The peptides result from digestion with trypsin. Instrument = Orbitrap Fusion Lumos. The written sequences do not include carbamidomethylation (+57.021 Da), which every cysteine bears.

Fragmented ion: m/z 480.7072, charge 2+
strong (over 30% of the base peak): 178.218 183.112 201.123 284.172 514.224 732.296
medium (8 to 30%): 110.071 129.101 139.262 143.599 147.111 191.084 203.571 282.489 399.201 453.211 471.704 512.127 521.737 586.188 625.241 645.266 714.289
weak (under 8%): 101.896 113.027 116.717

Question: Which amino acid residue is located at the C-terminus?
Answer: Lysine, K.

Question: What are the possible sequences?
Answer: EVSMDDHK (0.99)

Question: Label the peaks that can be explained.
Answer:
147.111  y1 +K
284.172  y2 +H
399.201  y3 +D
514.224  y4 +D
645.266  y5 +M
732.296  y6 +S
129.101  y1-H2O
714.289  y6-H2O
201.123  a2
471.704  precursor-H2O 2+
110.071  immonium H

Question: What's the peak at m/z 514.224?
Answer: The peak at m/z 514.224 belongs to y4, i.e. the last 4 residues (DDHK), charge 1+.

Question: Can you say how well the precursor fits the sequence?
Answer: Error -2.1 ppm vs. calculated m/z 480.7082.